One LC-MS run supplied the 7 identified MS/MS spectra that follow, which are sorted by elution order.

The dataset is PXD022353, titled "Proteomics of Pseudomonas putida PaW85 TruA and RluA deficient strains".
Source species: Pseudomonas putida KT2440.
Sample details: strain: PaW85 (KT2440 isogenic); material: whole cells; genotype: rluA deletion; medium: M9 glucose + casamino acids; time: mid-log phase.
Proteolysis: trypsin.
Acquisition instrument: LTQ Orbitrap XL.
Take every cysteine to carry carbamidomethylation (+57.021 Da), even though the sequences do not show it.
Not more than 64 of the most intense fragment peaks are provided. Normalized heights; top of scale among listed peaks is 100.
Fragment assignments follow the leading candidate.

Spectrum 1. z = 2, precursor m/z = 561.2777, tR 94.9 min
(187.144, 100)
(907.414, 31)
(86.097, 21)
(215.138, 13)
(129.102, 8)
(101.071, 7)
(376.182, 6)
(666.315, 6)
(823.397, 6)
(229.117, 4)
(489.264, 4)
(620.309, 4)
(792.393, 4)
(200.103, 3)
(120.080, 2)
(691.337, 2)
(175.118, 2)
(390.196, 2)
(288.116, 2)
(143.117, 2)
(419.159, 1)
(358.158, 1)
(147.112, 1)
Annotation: y1 (147.112), y3 (376.182), y4 (489.264), y5 (620.309), y6 (691.337), y7 (792.393), y8 (907.414), b2 (215.138), y1-H2O (129.102), a2 (187.144), int(ID) (229.117), int(DTA) (288.116), int(DTAM) (419.159), imm(L/I) (86.097)
Peptide call: TIDTAMLNDK
How sure: 99%
Other possibilities: none close
Explained intensity: 86%
Bond coverage: 7 of 9
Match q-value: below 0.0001
From protein: Oxidative and nitrosative stress transcriptional dual regulator (oxyR, Q88C74)
Residues: 180-189
Neutral mass: 1120.541 Da

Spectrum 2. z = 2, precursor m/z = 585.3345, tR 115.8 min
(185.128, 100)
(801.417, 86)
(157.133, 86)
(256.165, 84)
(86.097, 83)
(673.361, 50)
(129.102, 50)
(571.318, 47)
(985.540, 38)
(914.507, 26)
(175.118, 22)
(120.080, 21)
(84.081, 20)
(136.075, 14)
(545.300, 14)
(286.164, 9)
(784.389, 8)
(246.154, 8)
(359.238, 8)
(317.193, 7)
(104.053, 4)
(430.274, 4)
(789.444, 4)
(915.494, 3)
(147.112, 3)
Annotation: y1 (175.118), y2 (246.154), y3 (317.193), y4 (430.274), y5 (545.300), y6 (673.361), y7 (801.417), y8 (914.507), y9 (985.540), b2 (185.128), b3 (256.165), y7-NH3 (784.389), a2 (157.133), imm(L/I) (86.097)
Peptide call: ALAIQQDLAAR
How sure: 99%
Other possibilities: none close
Explained intensity: 77%
Bond coverage: 9 of 10
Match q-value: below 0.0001
From protein: DUF4297 domain-containing protein (PP_4447, Q88EL5)
Residues: 197-207
Neutral mass: 1168.654 Da

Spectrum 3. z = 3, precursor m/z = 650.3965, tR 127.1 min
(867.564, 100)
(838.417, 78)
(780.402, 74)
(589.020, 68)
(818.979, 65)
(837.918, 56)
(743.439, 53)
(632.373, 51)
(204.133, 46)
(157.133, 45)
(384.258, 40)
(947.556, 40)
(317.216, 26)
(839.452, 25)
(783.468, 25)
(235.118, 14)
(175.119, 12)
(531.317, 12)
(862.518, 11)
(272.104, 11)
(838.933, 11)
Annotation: y2 (204.133), y3 (317.216), y8 (867.564), y14²⁺ (783.468), y15²⁺ (818.979), y16³⁺ (589.020), b4 (384.258), a2 (157.133)
Peptide call: ALKAVVDKEQPQLVILGK
How sure: 90%
Other possibilities: none close
Explained intensity: 48%
Bond coverage: 6 of 17
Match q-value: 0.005
From protein: Electron transfer flavoprotein subunit beta (etfB, Q88F96)
Residues: 100-117
Neutral mass: 1948.168 Da

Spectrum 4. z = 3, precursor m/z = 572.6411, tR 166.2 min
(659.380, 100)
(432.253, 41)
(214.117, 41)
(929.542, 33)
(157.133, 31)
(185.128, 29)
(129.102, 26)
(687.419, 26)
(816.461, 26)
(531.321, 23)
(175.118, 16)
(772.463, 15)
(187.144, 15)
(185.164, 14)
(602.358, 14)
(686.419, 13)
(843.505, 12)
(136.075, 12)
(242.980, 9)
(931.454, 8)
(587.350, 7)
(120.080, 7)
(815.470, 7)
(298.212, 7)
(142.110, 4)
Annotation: y1 (175.118), y4 (432.253), y5 (531.321), y6 (602.358), y7 (659.380), y8 (772.463), y9 (843.505), b2 (185.128), b3 (298.212), a2 (157.133)
Peptide call: ALLAGNDSMALGAVSAVR
How sure: 99%
Other possibilities: none close
Explained intensity: 54%
Bond coverage: 9 of 17
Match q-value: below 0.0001
From protein: Ribose ABC transporter, periplasmic ribose-binding subunit (rbsB, Q88K38)
Residues: 227-244
Neutral mass: 1714.901 Da

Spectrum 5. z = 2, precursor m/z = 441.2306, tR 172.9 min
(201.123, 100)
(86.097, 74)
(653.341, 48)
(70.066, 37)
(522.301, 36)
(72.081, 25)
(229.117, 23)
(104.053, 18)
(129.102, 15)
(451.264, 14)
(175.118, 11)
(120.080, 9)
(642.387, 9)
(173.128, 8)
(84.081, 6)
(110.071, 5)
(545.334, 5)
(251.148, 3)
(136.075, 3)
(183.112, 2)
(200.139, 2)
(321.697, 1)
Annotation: y1 (175.118), y3 (451.264), y4 (522.301), y5 (653.341), b2 (229.117), a2 (201.123), imm(L/I) (86.097), imm(M) (104.053), imm(Y) (136.075)
Peptide call: DLMAYLR
How sure: 95%
Other possibilities: none close
Explained intensity: 72%
Bond coverage: 4 of 6
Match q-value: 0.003
From protein: ATP-dependent DNA helicase Rep (rep, Q88CB7)
Residues: 385-391
Neutral mass: 880.447 Da

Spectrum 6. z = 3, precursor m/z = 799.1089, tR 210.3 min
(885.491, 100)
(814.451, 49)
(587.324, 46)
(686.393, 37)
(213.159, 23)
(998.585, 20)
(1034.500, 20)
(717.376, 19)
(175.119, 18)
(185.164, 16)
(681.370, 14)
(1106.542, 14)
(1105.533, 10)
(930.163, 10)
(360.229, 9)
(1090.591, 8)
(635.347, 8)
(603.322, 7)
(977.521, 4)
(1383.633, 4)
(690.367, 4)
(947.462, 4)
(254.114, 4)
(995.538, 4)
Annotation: y1 (175.119), y5 (587.324), y6 (686.393), y7 (814.451), y8 (885.491), y9 (998.585), b9 (995.538), y12-H2O²⁺ (635.347), b9-H2O (977.521), b10-H2O (1090.591), b13-H2O²⁺ (690.367)
Peptide call: VVNPHTFLSISTTIAQVNNIAR
How sure: 90%
Other possibilities: none close
Explained intensity: 66%
Bond coverage: 7 of 21
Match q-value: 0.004
From protein: High-affinity zinc uptake system protein ZnuA (PP_3801, Q88GC3)
Residues: 126-147
Neutral mass: 2394.305 Da

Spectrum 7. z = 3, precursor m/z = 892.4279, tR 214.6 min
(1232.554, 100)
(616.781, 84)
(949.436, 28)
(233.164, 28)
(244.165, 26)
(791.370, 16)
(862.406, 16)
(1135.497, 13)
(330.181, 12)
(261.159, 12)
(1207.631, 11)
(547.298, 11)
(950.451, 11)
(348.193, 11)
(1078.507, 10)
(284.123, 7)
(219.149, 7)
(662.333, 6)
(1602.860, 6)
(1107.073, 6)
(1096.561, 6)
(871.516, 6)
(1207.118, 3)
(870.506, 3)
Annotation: y4 (547.298), y5 (662.333), y6 (791.370), y7 (862.406), y8 (949.436), y10 (1135.497), y11 (1232.554), y11²⁺ (616.781), b3 (348.193), b11 (1096.561), b3-H2O (330.181), a2 (219.149), int(EPG) (284.123)
Peptide call: FVTGVYSTLAGFAEPGESAEDCLVR
How sure: 90%
Other possibilities: none close
Explained intensity: 72%
Bond coverage: 9 of 24
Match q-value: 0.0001
From protein: NAD-capped RNA hydrolase NudC (nudC, Q88FQ8)
Residues: 163-187
Neutral mass: 2674.262 Da